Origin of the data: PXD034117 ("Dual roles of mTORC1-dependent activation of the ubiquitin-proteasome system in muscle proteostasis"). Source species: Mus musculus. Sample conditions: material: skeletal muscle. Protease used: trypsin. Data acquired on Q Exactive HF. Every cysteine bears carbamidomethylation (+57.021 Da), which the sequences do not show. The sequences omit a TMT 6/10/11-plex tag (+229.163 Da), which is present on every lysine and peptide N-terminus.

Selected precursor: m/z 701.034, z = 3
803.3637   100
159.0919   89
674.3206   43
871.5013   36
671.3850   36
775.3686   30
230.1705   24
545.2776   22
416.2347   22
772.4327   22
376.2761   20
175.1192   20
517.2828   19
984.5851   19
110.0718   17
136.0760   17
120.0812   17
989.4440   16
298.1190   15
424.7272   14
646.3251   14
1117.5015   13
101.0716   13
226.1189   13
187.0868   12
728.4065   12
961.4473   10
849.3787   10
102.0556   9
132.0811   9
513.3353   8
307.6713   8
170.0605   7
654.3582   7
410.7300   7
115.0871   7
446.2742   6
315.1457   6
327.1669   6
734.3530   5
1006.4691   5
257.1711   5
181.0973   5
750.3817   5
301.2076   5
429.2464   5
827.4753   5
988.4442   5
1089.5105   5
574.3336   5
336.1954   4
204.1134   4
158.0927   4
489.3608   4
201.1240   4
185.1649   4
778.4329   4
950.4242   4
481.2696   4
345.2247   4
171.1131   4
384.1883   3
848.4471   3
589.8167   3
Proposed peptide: ADEEEWQIVTPQTGLR, probability 99%
Modifications: only the fixed ones | Molecular formula: C89[13C]4H146N23[15N]O31 | Matched intensity: 72% | Backbone bonds with an ion: 14 of 15 | Protein match: Titin (Ttn, A2ASS6) | Position in protein: 25750-25765 | Protein's organism: Mus musculus | Residues the ladder does not order: G14-L15
What each peak is:
175.1192  y1
345.2247  y3
446.2742  y4
574.3336  y5
671.3850  y6
336.1954  y6^2+
772.4327  y7
871.5013  y8
984.5851  y9
301.2076  b1
416.2347  b2
545.2776  b3
674.3206  b4
803.3637  b5
989.4440  b6
1117.5015  b7
158.0927  y1-17
429.2464  y4-17
654.3582  y6-17
517.2828  a3
646.3251  a4
775.3686  a5
961.4473  a6
1089.5105  a7
171.1131  internal GL
201.1240  internal VT
226.1189  internal PQ
315.1457  internal WQ
327.1669  internal TPQ
384.1883  internal PQTG
101.0716  immonium Q
102.0556  immonium E
159.0919  immonium W
230.1705  whole tag